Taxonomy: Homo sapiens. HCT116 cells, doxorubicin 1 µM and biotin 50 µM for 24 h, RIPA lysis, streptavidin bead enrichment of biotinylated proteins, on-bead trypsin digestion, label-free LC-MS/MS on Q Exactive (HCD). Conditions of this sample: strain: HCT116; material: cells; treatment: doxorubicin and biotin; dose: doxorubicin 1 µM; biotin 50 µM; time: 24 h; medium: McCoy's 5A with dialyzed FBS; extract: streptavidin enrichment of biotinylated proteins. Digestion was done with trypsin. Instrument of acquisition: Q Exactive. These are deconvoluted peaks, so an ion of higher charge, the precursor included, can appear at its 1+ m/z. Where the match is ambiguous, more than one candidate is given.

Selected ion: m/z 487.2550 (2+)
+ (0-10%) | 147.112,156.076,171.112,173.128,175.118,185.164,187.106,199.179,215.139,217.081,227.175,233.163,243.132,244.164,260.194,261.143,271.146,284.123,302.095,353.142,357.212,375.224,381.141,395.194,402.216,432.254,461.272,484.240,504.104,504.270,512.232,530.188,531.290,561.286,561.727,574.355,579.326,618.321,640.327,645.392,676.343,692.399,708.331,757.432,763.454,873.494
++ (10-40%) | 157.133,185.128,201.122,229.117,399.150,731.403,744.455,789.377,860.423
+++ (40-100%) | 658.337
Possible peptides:
1) LAMPGEDLK, near certain
PTMs: none
Formula: C42H72N10O14S
Calculated monoisotopic mass: 972.4950 Da
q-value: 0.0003
Source protein: Elongation factor Tu, mitochondrial (TUFM, P49411)
Precursor neutral mass: 972.495 Da
Interpreted peaks: {"y1": 147.112, "y2": 260.194, "y3": 375.224, "y4": 504.270, "y5": 561.286, "y6": 658.337, "y7": 789.377, "y7 2+": 395.194, "y8": 860.423, "b2": 185.128, "y3-H2O": 357.212, "y6-H2O": 640.327, "a2": 157.133, "int. DL-CO": 201.122, "int. DL": 229.117, "int. PGE": 284.123, "int. GED": 302.095, "int. PGED": 399.150, "int. PGEDL": 512.232}